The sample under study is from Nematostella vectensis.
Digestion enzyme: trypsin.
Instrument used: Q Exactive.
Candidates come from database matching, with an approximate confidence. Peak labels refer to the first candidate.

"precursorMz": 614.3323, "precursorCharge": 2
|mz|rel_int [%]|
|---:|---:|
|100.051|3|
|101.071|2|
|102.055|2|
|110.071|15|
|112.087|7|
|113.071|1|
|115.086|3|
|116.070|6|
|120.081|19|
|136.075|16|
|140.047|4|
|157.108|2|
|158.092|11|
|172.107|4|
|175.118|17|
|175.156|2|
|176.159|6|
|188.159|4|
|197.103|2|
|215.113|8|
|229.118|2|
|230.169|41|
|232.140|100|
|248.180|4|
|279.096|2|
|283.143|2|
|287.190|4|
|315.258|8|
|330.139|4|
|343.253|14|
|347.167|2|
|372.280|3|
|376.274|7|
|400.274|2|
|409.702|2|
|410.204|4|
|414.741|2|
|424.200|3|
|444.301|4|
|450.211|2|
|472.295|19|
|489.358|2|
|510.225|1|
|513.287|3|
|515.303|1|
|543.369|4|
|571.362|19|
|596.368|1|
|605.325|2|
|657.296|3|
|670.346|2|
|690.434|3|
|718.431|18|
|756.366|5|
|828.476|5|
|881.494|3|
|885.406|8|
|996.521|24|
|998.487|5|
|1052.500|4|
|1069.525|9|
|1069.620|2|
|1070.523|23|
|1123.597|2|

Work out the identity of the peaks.
232.140,y2
230.169,intact tag
996.521,b6
472.295,b2
571.362,b3
120.081,imm(F)
718.431,b4
175.118,y1
136.075,imm(Y)
343.253,b1
158.092,y1-NH3
315.258,a1
215.113,y2-NH3
885.406,y7
112.087,imm(R-NH3)
756.366,y6
330.139,y3-NH3
444.301,a2
410.204,internal-VFY
543.369,a3
657.296,y5
690.434,a4
881.494,b5
605.325,p-H2O++
102.055,imm(E)
347.167,y3
229.118,internal-EV
157.108,y1-H2O
279.096,internal-YD
510.225,y4

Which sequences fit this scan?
{"(+229.16)-LEVFYDGR": 0.99}

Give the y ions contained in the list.
y1, y2, y3, y4, y5, y6 and y7.

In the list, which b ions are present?
b1, b2, b3, b4, b5 and b6.

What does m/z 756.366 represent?
Peak at m/z 756.366, assigned y6: the last 6 residues (VFYDGR), charge 1+.

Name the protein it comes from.
SRCR domain-containing protein (NEMVEDRAFT_v1g141105, A7T0Z9), residues 13 to 20.